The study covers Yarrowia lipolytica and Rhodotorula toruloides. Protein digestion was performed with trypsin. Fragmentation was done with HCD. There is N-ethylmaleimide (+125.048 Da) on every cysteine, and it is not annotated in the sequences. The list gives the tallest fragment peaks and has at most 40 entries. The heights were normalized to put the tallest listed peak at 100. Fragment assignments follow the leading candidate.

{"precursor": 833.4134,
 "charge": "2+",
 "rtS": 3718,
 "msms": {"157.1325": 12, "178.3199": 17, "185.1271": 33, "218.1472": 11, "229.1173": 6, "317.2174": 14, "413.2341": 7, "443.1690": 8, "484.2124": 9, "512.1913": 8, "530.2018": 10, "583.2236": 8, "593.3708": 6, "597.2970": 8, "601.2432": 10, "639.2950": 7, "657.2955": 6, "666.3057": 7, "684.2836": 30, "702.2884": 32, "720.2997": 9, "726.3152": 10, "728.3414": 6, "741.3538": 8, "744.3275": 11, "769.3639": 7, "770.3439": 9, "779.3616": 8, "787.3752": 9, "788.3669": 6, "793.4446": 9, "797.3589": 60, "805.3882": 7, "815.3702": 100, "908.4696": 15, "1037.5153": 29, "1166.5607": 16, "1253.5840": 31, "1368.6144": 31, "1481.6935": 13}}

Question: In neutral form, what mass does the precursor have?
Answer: Multiplying (m/z − 1.00728) by 2 gives a neutral mass of 1664.812 Da.

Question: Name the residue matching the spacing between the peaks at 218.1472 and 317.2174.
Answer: The peaks are 99.0702 apart, matching valine (V) with residue mass 99.0684.

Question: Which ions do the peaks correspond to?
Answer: {"218.15": "y2 +AK", "317.22": "y3 +V", "593.37": "y5 +YI", "793.44": "y7 +AE", "908.47": "y8 +D", "1037.52": "y9 +E", "1166.56": "y10 +E", "1253.58": "y11 +S", "1368.61": "y12 +D", "1481.69": "y13 +L", "741.35": "y13^2", "185.13": "b2 +LA", "413.23": "b4 +LD", "157.13": "a2"}

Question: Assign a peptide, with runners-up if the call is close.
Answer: LALDSEEDAEYIVAK (99%)

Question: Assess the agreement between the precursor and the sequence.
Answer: The m/z calculates to 833.4145, so the error is -1.3 ppm.